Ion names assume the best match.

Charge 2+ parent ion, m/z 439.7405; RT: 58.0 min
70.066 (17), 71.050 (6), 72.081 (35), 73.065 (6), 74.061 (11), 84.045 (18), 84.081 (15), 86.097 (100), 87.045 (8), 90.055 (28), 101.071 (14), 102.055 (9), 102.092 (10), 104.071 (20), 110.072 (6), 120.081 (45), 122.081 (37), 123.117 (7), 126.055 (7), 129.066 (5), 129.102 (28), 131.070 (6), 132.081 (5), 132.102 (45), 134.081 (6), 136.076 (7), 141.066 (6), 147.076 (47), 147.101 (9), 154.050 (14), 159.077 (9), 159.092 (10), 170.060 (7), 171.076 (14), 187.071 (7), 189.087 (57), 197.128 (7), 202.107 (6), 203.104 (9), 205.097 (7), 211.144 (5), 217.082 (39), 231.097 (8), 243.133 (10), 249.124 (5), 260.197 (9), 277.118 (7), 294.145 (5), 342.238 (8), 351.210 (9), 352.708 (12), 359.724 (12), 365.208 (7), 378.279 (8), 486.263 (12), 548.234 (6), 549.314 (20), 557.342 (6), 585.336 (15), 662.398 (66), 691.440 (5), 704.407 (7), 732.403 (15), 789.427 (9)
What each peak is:
72.081  imm V
84.045  imm E-H2O
86.097  imm L/I
90.055  y1+
102.055  imm E
120.081  imm F
129.066  y2-H2O+
147.076  y2+
189.087  a2+
205.097  int FG
217.082  b2+
243.133  int EI
294.145  y3+
486.263  b4+
549.314  y5+
557.342  a5+
585.336  b5+
662.398  y6+
704.407  a6+
732.403  b6+
789.427  b7+
Potential peptides:
  SEIRVFGA [99%]
PTMs: none
Calculated monoisotopic mass: 877.4658 Da
Mass error: +0.8 ppm
Matched intensity: 55%
Bond coverage: 6 of 7
Protein match: Nuclear pore membrane glycoprotein 210 (NUP210, Q8TEM1)
Position in protein: 1707-1714
Protein's organism: Homo sapiens
Neutral mass: 877.466 Da
Residues the ladder does not order: S1-E2

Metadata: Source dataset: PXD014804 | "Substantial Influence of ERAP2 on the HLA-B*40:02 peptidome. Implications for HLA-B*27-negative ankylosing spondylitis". Taxon: Homo sapiens. Recorded for this sample: strain: HMy2.C1R transfected with HLA-B*40:02; material: B lymphoblastoid cells; extract: HLA class I-bound peptides (W6/32 immunoaffinity, acid elution). A protease was not used on the sample before the peptides were measured. The peptide ions were fragmented by HCD; the mass spectrometer was Q Exactive.